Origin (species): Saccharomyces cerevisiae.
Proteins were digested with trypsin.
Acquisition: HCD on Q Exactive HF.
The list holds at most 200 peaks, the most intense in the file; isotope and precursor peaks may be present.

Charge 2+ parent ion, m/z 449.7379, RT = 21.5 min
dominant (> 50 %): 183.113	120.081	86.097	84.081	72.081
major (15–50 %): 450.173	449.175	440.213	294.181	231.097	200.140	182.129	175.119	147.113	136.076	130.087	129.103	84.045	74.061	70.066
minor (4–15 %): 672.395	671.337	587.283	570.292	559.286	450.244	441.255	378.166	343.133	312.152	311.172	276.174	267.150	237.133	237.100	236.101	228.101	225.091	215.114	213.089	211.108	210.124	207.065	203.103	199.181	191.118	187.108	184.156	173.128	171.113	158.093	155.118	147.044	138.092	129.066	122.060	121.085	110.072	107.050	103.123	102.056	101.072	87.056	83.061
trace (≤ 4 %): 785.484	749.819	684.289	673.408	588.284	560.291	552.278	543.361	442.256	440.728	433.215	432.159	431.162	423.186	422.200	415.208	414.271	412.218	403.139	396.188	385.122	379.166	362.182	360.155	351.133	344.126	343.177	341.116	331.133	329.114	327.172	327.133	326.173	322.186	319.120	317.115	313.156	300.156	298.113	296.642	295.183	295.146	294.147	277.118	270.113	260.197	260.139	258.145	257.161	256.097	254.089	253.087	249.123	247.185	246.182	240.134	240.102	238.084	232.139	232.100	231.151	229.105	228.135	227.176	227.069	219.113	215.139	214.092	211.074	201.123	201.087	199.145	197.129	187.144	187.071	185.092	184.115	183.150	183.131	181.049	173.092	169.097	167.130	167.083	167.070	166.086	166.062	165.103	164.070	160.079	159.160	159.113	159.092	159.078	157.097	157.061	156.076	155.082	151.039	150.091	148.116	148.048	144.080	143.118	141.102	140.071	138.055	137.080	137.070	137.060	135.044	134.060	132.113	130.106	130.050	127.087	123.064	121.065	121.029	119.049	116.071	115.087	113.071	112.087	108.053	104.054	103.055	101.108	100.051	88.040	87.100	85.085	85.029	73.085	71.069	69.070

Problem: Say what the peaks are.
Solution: immonium V 72.08 | immonium V 13C 73.09 | immonium T 74.06 | immonium E-H2O 84.05 | immonium K-NH3 84.08 | immonium K-NH3 13C 85.09 | a1 101.07 | immonium K 101.11 | immonium E 102.06 | immonium F 120.08 | immonium F 13C 121.09 | y1-H2O 129.10 | y1-NH3 130.09 | y1-H2O 13C 130.11 | y1 147.11 | y1 13C 148.12 | a2 200.14 | b2-H2O 210.12 | b2-NH3 211.11 | b2 228.14 | y2 294.18 | y2 13C 295.18 | b3-H2O 311.17 | b3-NH3 312.15 | b3-NH3 13C 313.16 | y5-H2O++ 327.17 | internal TEF-H2O 360.16 | internal TEF 378.17 | internal TEF 13C 379.17 | b4-H2O 440.21 | prec-H2O++ 440.73 | y4-H2O 552.28 | y4 570.29 | b5-H2O 587.28 | b5-H2O 13C 588.28 | y5 671.34

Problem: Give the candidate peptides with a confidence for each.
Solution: QVTEFFK [0.99]

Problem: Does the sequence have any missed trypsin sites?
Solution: Missed sites: 0.

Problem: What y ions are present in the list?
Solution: y1, y2, y4 and y5.